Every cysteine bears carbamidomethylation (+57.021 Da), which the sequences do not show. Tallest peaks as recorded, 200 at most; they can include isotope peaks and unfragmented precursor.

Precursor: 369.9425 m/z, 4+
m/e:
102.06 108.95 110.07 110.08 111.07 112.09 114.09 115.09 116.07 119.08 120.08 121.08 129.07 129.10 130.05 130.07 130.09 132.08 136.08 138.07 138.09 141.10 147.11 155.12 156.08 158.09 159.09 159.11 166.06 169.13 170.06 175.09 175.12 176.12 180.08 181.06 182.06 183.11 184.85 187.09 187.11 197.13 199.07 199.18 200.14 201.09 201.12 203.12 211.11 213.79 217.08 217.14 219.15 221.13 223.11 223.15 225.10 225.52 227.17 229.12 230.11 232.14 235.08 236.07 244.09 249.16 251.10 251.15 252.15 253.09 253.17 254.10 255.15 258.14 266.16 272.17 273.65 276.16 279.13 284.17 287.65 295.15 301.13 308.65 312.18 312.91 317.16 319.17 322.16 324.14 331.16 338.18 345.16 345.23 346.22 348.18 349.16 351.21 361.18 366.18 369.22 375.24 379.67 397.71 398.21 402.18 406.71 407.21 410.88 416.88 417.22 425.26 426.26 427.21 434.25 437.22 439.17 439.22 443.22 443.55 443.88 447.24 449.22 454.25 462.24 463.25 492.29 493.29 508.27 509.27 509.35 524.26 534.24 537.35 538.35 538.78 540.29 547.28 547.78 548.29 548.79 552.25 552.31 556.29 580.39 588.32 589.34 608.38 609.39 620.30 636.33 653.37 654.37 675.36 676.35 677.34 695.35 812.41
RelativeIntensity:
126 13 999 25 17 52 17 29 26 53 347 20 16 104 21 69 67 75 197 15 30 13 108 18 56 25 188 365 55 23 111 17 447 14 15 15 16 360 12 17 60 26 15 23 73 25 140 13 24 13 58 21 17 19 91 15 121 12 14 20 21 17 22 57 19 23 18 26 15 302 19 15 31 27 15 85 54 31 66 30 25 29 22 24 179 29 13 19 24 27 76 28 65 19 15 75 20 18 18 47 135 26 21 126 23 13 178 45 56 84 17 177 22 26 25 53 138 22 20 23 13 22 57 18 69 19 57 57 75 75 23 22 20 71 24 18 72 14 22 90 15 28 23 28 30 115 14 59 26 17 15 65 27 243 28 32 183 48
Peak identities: 175.12 -> y1+ +R; 312.18 -> y2+ +H; 425.26 -> y3+ +L; 588.32 -> y4+ +Y; 675.36 -> y5+ +S; 338.18 -> y5++; 812.41 -> y6+ +H; 406.71 -> y6++; 556.29 -> y8++ +WI; 416.88 -> y9+++ +H; 312.91 -> y9++++; 229.12 -> b2+ +LD; 366.18 -> b3+ +H; 158.09 -> y1-NH3+; 295.15 -> y2-NH3+; 397.71 -> y6-H2O++; 454.25 -> y7-H2O++; 547.28 -> y8-H2O++; 547.78 -> y8-NH3++; 211.11 -> b2-H2O+; 534.24 -> b4-H2O+; 201.12 -> a2+; 437.22 -> int(HWI); 439.17 -> int(DHW); 524.26 -> int(WIHS); 110.07 -> imm(H); 112.09 -> imm(R-NH3); 136.08 -> imm(Y); 159.09 -> imm(W); 111.07 -> imm(H) 13C; 176.12 -> y1+ 13C; 398.21 -> y6-H2O++ 13C; 407.21 -> y6++ 13C; 417.22 -> y9+++ 13C; 426.26 -> y3+ 13C
Proposed sequence: LDHWIHSYLHR
Match confidence: very strong
Mods: none
Formula: C69H97N21O16
Backbone bonds with an ion: 8 of 10
Protein's organism: Homo sapiens
Measured neutral mass: 1475.741 Da

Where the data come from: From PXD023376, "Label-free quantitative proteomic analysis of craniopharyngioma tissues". Species: Homo sapiens. Recorded for this sample: material: tumor tissue; clinical group: adamantinomatous craniopharyngioma. Digestion: trypsin. Instrument: Q Exactive Plus (fragmentation by HCD).